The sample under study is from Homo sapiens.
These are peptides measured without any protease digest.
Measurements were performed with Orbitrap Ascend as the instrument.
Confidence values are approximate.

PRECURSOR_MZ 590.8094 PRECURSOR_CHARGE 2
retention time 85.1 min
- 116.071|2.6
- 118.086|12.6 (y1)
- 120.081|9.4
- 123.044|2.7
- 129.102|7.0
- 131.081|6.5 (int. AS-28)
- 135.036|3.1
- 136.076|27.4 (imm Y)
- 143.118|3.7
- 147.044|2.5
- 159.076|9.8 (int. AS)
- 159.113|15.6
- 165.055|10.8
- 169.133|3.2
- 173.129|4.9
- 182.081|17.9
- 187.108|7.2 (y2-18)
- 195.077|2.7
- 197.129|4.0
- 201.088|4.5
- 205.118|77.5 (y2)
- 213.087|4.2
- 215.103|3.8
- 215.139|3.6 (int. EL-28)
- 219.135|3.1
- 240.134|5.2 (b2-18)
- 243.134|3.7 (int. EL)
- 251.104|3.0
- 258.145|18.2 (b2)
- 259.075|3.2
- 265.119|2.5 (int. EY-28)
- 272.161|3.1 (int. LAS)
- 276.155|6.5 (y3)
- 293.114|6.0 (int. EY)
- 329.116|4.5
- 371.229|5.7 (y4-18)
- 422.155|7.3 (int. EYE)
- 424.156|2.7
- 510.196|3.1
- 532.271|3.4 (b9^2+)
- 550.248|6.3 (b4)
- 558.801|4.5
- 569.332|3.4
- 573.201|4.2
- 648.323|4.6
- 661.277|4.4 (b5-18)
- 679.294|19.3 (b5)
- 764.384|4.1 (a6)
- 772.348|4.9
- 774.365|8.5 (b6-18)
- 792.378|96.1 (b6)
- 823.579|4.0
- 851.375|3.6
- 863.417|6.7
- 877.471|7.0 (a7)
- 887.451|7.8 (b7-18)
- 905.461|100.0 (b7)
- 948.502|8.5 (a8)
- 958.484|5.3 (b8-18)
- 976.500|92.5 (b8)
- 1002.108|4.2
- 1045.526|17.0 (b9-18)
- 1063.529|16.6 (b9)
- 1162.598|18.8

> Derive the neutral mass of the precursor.
1179.604 Da, calculated as (m/z − 1.00728) × 2.

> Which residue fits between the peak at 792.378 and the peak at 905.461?
The step is 113.083; leucine or isoleucine (L/I) has residue mass 113.084 and matches it.

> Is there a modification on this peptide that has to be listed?
No, none to report.

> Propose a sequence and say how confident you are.
KEYEELLASV - very high

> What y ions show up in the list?
y1, y2 and y3.

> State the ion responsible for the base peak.
The annotation at m/z 905.461 is b7, which stands for the first 7 residues (KEYEELL), charge 1+.

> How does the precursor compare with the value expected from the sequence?
Theoretical m/z = 590.8084, thus error = +1.6 ppm.